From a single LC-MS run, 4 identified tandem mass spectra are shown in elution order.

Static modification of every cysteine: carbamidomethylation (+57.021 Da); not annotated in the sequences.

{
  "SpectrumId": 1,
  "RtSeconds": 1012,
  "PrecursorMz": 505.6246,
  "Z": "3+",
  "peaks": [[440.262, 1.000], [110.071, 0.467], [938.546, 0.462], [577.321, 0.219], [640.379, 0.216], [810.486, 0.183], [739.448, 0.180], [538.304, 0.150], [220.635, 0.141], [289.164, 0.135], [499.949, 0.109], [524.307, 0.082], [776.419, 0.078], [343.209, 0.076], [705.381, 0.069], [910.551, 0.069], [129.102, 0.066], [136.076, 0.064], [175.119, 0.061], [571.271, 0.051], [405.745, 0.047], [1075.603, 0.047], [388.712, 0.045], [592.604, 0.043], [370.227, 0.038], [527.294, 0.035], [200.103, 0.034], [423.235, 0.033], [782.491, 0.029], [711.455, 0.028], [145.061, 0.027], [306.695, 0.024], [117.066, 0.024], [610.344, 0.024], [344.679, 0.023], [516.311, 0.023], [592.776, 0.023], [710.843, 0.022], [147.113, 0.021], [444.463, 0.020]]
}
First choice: LREAGLVAQHPPAR [very high, 99%]
From protein: Protein cholesin (CHLSN, Q9BRJ6) | Residues: 82-95
Ions assigned: immonium H 110.071; y1 175.119; AQ internal 200.103; y4^2+ 220.635; y5^2+ 289.164; y3 343.209; y6-17^2+ 344.679; b7^2+ 370.227; y7^2+ 388.712; b8^2+ 405.745; y4-17 423.235; y4 440.262; parent-17^3+ 499.949; b5 527.294; b10^2+ 538.304; y5 577.321; b6 640.379; y6 705.381; a7 711.455; b7 739.448; y7 776.419; a8 782.491; b8 810.486; a9 910.551; b9 938.546; b10 1075.603

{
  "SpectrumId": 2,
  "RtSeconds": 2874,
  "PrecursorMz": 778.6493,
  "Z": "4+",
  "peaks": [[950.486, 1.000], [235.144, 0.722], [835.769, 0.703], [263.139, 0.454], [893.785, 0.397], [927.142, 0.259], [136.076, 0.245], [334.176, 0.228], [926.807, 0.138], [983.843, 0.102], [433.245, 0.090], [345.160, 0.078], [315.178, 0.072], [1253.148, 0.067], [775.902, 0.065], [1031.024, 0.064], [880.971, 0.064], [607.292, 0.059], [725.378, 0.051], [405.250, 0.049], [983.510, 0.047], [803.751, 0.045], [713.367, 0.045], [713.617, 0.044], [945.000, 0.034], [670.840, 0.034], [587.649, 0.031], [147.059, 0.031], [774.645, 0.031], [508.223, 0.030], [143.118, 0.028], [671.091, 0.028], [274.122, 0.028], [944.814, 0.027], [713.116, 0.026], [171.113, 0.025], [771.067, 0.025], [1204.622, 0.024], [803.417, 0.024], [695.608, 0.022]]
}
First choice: [Carbamyl]-YVAVMPPHIGDQPLTGAYTVTLDGRGPSR [high, 90%]
From protein: Flavin reductase (NADPH) (BLVRB, P30043) | Residues: 146-174
Ions assigned: immonium Y 136.076; y6^2+ 315.178; y17^3+ 587.649; b5 607.292; y14^2+ 725.378; y22^3+ 771.067; y15^2+ 775.902; y23^3+ 803.417; y23^3+ isotope 803.751; y24^3+ 835.769; y17^2+ 880.971; y18^2+ 945.000; y20^2+ 1031.024; y23^2+ 1204.622; y24^2+ 1253.148

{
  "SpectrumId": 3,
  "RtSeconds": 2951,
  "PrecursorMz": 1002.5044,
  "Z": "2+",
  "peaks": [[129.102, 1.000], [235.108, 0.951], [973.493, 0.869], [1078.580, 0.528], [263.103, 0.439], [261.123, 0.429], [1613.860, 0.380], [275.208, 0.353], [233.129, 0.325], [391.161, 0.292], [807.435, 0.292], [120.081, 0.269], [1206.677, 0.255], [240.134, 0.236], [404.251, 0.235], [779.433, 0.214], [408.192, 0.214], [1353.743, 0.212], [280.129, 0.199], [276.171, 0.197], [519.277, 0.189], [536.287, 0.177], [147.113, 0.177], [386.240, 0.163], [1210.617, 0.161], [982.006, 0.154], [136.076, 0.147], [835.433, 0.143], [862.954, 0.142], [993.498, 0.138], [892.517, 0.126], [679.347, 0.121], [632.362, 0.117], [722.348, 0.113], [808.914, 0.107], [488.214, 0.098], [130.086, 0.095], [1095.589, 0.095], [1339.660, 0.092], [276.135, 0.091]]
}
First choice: DFQPYFKGEIFLDEKK [high, 90%]
From protein: Peroxiredoxin-like 2A (PRXL2A, Q9BRX8) | Residues: 123-138
Ions assigned: immonium F 120.081; y1-18 129.102; y1-17 130.086; immonium Y 136.076; y1 147.113; PY-28 internal 233.129; a2 235.108; PY internal 261.123; b2 263.103; y2 275.208; FQ internal 276.135; FK internal 276.171; y3-18 386.240; b3 391.161; y3 404.251; PYF internal 408.192; b4 488.214; y4 519.277; PYFK internal 536.287; y5 632.362; PYFKGE internal 722.348; y6 779.433; y13^2+ 807.435; y14-17^2+ 862.954; y7 892.517; parent-18^2+ 993.498; y9 1078.580; y10 1206.677; y11 1353.743; y13 1613.860

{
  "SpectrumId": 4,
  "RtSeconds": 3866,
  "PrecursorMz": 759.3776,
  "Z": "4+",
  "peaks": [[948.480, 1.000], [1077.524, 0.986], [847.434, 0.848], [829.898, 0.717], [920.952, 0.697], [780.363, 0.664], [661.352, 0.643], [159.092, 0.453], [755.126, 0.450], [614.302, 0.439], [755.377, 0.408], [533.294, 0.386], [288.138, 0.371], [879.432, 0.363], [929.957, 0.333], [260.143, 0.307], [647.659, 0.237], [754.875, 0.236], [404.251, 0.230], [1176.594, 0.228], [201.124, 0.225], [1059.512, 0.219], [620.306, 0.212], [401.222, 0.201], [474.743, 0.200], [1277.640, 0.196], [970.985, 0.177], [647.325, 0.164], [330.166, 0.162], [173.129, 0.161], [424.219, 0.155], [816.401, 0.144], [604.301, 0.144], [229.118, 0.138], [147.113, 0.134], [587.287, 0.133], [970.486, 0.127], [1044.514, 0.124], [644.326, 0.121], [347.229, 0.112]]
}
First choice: [Carbamyl]-MLLADQGQSWKEEVVTVETWQEGSLK [very high, 99%]
From protein: Glutathione S-transferase P (GSTP1, P09211) | Residues: 20-45
Ions assigned: y1 147.113; immonium W 159.092; VT-28 internal 173.129; VT internal 201.124; EV internal 229.118; a2 260.143; b2 288.138; TVE internal 330.166; y3 347.229; b3 401.222; y4 404.251; y7^2+ 424.219; y8^2+ 474.743; y5 533.294; b5 587.287; y6-17 644.326; y6 661.352; parent-18^4+ 754.875; parent-17^4+ 755.126; parent-17^4+ isotope 755.377; b13^2+ 780.363; b14^2+ 829.898; y7 847.434; b15^2+ 879.432; b16-18^2+ 920.952; b16^2+ 929.957; y8 948.480; b17-18^2+ 970.486; b17-17^2+ 970.985; y9-18 1059.512; y9 1077.524; y10 1176.594; y11 1277.640

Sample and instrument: This one is from Homo sapiens. Recorded for this sample: clinical group: histologically normal; time: fetal; material: testis; extract: SDS-PAGE gel protein fractionation; method: gel fractionation, LTQ Orbitrap Velos; fraction: 20. Proteolysis was carried out with trypsin. The peptide ions were fragmented by HCD.